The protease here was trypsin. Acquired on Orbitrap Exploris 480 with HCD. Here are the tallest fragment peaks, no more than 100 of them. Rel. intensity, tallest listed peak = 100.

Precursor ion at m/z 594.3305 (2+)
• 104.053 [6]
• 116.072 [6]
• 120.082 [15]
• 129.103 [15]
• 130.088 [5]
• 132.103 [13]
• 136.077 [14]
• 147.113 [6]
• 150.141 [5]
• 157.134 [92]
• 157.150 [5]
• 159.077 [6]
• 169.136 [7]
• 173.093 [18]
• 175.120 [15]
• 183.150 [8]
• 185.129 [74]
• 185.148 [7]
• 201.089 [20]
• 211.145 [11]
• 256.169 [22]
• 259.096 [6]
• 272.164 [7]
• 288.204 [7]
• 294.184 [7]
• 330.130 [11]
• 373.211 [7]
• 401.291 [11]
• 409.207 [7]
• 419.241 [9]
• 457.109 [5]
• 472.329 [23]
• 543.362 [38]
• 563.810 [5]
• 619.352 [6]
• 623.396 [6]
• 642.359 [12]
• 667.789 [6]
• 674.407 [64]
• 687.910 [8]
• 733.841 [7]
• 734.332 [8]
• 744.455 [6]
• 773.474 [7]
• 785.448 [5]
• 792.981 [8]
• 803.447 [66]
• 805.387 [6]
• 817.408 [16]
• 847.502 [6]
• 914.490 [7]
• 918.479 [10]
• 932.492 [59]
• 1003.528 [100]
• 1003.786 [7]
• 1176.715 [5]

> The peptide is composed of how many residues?
Residue count: 11.

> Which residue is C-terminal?
The residue is arginine (R).

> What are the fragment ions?
104.053 = imm(M), 157.134 = a2, 173.093 = internal-AE-CO, 175.120 = y1, 185.129 = b2, 201.089 = internal-AE, 256.169 = b3, 259.096 = internal-EE, 288.204 = y2, 330.130 = internal-AEE, 401.291 = y3, 472.329 = y4, 543.362 = y5, 674.407 = y6, 785.448 = y7-H2O, 803.447 = y7, 914.490 = y8-H2O, 932.492 = y8, 1003.528 = y9

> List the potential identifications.
#1 ALAEEMAAILR 0.99
Probably co-isolated: SALTPWDPFR/2 at m/z 595.31, with 159.077 = b2, 272.164 = b3, 373.211 = b4, 419.241 = y3, 817.408 = y6